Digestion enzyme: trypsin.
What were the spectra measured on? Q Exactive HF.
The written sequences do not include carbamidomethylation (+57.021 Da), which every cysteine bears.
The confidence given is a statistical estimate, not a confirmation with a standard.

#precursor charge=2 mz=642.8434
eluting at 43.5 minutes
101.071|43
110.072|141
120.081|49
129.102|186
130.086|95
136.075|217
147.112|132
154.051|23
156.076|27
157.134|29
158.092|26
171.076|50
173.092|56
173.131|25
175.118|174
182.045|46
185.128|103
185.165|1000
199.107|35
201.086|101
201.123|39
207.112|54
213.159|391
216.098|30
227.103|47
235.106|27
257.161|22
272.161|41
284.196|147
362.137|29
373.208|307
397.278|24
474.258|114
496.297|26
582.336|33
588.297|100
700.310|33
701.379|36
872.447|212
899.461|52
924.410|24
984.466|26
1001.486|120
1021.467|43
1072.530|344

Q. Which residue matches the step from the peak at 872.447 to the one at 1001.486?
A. gap=129.039; residue=glutamate (E); residue mass=129.043

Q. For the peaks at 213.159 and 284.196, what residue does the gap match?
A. The match is alanine (A): gap 71.037, residue mass 71.037.

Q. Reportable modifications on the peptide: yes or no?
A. No, nothing to report.

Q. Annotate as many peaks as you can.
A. a2+ = 185.17; b2+ = 213.16; y10+ = 1072.53; y3+ = 373.21; y8+ = 872.45; y1-H2O+ = 129.10; b3+ = 284.20; y1+ = 147.11; y9+ = 1001.49; y4+ = 474.26; int. IA = 185.13; int. AE = 201.09; y5+ = 588.30; y1-NH3+ = 130.09; int. AE-CO = 173.09; int. PE = 227.10; y6+ = 701.38; int. TP = 199.11; int. NT = 216.10; int. IA-CO = 157.13; y9-NH3+ = 984.47

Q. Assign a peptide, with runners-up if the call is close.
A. VIAEGNINTPEK (0.99)

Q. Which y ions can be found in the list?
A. y1, y3, y4, y5, y6, y8, y9 and y10.

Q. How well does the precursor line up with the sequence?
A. Compared with the calculated m/z (642.8433), the error amounts to +0.1 ppm.